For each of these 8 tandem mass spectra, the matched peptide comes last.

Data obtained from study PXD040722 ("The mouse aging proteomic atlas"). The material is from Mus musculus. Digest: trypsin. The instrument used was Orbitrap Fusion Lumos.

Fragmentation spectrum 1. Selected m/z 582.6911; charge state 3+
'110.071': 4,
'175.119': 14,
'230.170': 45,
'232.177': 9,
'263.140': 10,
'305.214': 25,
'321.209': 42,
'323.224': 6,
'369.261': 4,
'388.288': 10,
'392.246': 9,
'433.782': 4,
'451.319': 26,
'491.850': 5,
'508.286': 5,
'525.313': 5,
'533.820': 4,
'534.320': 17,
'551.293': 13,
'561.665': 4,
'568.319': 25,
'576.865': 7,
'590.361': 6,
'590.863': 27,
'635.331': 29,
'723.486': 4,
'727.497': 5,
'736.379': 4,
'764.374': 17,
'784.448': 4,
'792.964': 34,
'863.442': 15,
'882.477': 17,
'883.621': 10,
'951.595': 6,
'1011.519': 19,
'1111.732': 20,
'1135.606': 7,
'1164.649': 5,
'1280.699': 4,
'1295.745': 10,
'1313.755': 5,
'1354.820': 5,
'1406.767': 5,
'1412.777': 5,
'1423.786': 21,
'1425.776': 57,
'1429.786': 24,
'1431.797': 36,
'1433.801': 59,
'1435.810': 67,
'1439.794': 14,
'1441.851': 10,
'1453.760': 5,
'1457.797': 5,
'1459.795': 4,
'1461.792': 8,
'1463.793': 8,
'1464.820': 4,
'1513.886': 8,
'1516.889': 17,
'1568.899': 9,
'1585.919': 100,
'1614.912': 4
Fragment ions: 305.214 [tag ion] | 392.246 [b1] | 451.319 [y1] | 491.850 [y3^2+] | 635.331 [b3] | 736.379 [a4] | 764.374 [b4] | 863.442 [b5] | 883.621 [y2] | 1111.732 [y4] | 1295.745 [b6] | 1354.820 [y6]
Top hit: (tmtpro)-SQDEVK(tmtpro)K(tmtpro), probability 0.90
Intensity explained: 17%
Backbone bonds with an ion: 5 of 6

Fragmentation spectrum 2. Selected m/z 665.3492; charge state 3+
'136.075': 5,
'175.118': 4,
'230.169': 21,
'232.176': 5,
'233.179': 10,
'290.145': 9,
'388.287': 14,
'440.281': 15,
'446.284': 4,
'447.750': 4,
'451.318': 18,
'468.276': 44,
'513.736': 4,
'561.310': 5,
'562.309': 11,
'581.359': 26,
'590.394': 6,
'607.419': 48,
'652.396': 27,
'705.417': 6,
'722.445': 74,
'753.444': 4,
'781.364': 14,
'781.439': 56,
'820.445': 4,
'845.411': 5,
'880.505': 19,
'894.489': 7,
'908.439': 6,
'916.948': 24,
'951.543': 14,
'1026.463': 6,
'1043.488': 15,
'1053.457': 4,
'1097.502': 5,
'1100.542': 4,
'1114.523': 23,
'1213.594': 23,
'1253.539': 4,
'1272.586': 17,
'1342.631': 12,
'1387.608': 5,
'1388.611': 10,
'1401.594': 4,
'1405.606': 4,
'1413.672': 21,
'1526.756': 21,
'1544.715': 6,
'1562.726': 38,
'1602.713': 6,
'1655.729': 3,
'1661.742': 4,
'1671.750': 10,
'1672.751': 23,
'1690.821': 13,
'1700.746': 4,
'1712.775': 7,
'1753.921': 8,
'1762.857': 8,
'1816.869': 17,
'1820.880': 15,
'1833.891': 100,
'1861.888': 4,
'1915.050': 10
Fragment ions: 136.075 [immonium Y] | 440.281 [a1] | 447.750 [y5^2+] | 451.318 [y1] | 468.276 [b1] | 513.736 [y6-NH3^2+] | 581.359 [b2] | 590.394 [y2-NH3] | 607.419 [y2] | 652.396 [b3] | 705.417 [y3-NH3] | 722.445 [y3] | 753.444 [a4] | 781.439 [b4] | 820.445 [y4-NH3] | 880.505 [b5] | 894.489 [y5] | 951.543 [b6] | 1026.463 [y6-NH3] | 1043.488 [y6] | 1097.502 [y7-NH3] | 1100.542 [b7] | 1114.523 [y7] | 1213.594 [y8] | 1272.586 [b9] | 1342.631 [y9] | 1387.608 [b10] | 1413.672 [y10] | 1526.756 [y11]
Top hit: [+304.2071]-YLAEVAC[+45.9877]GDDRK[+304.2071], probability 0.90

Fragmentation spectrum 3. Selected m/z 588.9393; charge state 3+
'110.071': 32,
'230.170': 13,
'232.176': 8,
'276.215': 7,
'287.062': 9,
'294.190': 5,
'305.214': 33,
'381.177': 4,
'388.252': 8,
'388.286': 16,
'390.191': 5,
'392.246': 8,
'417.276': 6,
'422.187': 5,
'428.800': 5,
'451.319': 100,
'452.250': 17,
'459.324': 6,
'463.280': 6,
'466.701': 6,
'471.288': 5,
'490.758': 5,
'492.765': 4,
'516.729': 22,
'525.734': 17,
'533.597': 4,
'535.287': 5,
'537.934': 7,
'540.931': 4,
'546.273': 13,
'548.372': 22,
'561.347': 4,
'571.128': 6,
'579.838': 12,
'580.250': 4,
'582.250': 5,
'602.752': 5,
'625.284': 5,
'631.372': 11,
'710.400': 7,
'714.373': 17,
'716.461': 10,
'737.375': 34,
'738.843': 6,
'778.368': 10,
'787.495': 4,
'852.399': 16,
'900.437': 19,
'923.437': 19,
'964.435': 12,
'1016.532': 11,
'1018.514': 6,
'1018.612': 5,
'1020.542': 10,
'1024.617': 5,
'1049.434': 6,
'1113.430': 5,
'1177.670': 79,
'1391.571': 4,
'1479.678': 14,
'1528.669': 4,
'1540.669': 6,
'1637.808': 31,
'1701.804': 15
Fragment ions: 110.071 [immonium H] | 305.214 [tag ion] | 451.319 [y1] | 452.250 [b1] | 535.287 [b2-CH4SO] | 737.375 [y3] | 778.368 [b4-CH4SO] | 852.399 [y4] | 923.437 [y5] | 964.435 [b6-CH4SO] | 1113.430 [b7-CH4SO]
Top hit: [+304.2071]-M[+15.9949]M[+15.9949]QDADC[+45.9877]HK[+304.2071], probability 0.90

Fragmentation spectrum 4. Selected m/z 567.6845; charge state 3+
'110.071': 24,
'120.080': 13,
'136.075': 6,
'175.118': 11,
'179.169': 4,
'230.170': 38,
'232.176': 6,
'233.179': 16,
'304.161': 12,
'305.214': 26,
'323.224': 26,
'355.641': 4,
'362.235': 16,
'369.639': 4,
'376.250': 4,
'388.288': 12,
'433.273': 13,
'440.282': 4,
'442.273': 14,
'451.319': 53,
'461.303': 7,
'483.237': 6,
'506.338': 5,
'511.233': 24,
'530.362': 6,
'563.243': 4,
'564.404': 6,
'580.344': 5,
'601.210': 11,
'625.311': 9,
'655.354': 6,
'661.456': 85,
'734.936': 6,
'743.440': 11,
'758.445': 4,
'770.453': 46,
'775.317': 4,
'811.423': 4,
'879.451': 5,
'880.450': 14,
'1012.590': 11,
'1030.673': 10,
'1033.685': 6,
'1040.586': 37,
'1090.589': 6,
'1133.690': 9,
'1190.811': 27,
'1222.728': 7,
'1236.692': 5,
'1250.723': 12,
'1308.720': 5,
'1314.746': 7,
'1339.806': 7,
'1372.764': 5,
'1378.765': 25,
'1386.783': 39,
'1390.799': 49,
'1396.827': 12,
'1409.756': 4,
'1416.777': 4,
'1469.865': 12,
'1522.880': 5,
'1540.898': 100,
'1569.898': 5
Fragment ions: 305.214 [tag ion] | 362.235 [b1] | 451.319 [y1] | 483.237 [a2] | 511.233 [b2] | 564.404 [y2] | 661.456 [y3] | 1012.590 [a4] | 1040.586 [b4] | 1190.811 [y5] | 1222.728 [a6] | 1250.723 [b6] | 1339.806 [y6]
Top hit: [+304.2071]-GC[+45.9877]PK[+304.2071]PIK[+304.2071], probability 0.90

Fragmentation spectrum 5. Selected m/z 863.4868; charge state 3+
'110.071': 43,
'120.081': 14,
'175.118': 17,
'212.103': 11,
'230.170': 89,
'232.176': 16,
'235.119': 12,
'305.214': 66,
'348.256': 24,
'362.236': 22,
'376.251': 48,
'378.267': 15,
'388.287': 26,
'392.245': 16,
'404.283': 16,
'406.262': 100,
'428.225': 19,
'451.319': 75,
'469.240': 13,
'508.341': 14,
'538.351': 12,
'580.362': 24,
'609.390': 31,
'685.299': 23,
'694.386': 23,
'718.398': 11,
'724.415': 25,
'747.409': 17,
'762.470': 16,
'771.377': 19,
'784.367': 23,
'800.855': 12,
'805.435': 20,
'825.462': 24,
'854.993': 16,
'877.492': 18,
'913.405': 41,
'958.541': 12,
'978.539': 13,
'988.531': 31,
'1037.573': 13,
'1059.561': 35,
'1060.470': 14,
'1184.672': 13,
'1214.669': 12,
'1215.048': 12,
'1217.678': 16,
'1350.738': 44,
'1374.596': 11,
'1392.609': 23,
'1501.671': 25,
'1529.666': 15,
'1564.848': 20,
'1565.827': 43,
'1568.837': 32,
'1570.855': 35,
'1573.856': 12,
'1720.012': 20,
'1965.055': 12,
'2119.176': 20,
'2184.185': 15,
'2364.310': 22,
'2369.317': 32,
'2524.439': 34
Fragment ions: 305.214 [tag ion] | 378.267 [a1] | 406.262 [b1] | 451.319 [y1] | 580.362 [y2] | 718.398 [b4] | 762.470 [y4-CH4SO] | 805.435 [b5] | 877.492 [y5-CH4SO] | 1720.012 [y10-CH4SO] | 2119.176 [y14-CH4SO]
Top hit: (tmtpro)-TPNTSPAELK(tmtpro)DM(ox)VEK(tmtpro), probability 0.90
Intensity explained: 24%
Backbone bonds with an ion: 5 of 14

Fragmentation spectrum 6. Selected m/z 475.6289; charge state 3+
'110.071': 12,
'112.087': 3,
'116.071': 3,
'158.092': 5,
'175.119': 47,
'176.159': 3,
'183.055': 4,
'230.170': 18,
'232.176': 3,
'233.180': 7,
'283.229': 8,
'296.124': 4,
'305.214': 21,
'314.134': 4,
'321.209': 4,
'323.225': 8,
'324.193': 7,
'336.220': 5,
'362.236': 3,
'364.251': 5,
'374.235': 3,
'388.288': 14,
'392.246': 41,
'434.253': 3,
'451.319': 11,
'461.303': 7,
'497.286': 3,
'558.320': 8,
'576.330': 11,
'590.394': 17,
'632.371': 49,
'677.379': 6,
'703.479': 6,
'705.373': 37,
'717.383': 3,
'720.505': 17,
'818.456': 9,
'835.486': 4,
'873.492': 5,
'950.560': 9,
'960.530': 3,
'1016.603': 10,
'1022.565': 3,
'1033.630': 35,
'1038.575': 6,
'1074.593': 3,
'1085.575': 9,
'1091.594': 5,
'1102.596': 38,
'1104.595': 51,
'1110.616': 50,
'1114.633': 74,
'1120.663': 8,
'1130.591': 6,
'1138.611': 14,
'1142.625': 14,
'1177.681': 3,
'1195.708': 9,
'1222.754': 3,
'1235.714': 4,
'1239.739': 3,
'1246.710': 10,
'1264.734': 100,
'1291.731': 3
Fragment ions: 112.087 [immonium R-NH3] | 158.092 [y1-NH3] | 175.119 [y1] | 296.124 [PSE-H2O internal] | 305.214 [tag ion] | 314.134 [PSE internal] | 364.251 [a1] | 392.246 [b1] | 461.303 [a2] | 558.320 [b3-H2O] | 576.330 [b3] | 590.394 [y2-NH3] | 677.379 [a4] | 703.479 [y3-NH3] | 705.373 [b4] | 720.505 [y3] | 818.456 [b5] | 1016.603 [y6-NH3] | 1033.630 [y6]
Top hit: (tmtpro)-SPSEIK(tmtpro)R, probability 0.95
Intensity explained: 32%
Backbone bonds with an ion: 5 of 6

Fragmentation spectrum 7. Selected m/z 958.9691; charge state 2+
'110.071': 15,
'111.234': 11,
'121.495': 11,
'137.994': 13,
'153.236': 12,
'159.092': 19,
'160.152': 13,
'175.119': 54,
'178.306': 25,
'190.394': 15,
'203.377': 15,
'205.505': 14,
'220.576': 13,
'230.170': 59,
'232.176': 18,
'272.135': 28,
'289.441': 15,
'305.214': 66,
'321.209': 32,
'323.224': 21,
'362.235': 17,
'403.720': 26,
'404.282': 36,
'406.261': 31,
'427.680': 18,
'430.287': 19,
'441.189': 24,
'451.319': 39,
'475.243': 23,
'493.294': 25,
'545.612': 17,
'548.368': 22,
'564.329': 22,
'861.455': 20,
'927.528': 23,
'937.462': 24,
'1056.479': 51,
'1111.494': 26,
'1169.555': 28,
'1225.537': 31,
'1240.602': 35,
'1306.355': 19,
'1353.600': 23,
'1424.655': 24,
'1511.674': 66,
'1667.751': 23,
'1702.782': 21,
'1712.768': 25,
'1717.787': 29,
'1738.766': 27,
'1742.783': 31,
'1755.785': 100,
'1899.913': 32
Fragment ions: 159.092 [immonium W] | 175.119 [y1] | 272.135 [y2-NH3] | 305.214 [tag ion] | 406.261 [b1] | 475.243 [y3] | 493.294 [b2] | 564.329 [b3] | 861.455 [y7] | 1056.479 [b7] | 1111.494 [y9] | 1169.555 [b8] | 1225.537 [y10] | 1240.602 [b9] | 1353.600 [y11] | 1424.655 [y12] | 1511.674 [y13] | 1742.783 [b13]
Top hit: [+304.2071]-TSAQNC[+45.9877]TLATTWNR, probability 0.90

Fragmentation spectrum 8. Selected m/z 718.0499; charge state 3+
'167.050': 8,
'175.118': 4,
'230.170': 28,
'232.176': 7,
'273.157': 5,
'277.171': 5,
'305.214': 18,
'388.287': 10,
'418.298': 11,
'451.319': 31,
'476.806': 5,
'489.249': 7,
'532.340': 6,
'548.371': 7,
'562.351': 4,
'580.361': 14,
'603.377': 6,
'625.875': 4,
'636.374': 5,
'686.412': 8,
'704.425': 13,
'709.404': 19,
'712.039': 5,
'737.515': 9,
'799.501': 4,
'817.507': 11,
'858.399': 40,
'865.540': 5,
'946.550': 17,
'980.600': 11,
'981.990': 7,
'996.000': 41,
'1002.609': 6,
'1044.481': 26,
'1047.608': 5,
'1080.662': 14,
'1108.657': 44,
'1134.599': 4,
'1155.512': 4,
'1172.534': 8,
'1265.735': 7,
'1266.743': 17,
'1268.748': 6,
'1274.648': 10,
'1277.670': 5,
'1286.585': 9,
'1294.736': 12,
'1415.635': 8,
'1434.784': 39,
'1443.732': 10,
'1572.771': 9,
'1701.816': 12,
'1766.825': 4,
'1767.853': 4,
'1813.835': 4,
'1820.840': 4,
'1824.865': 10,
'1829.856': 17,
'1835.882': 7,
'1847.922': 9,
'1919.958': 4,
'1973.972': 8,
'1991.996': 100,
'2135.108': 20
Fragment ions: 305.214 [tag ion] | 451.319 [y1] | 562.351 [y2-H2O] | 580.361 [y2] | 709.404 [y3] | 712.039 [parent-H2O^3+] | 737.515 [b1] | 858.399 [y4] | 980.600 [b3] | 1044.481 [y5] | 1080.662 [a4] | 1108.657 [b4] | 1155.512 [y6-NH3] | 1172.534 [y6] | 1266.743 [a5] | 1286.585 [y7] | 1294.736 [b5] | 1443.732 [b6] | 1572.771 [b7] | 1701.816 [b8]
Top hit: [+304.2071]-K[+304.2071]ENQWC[+45.9877]EEK[+304.2071], probability 0.90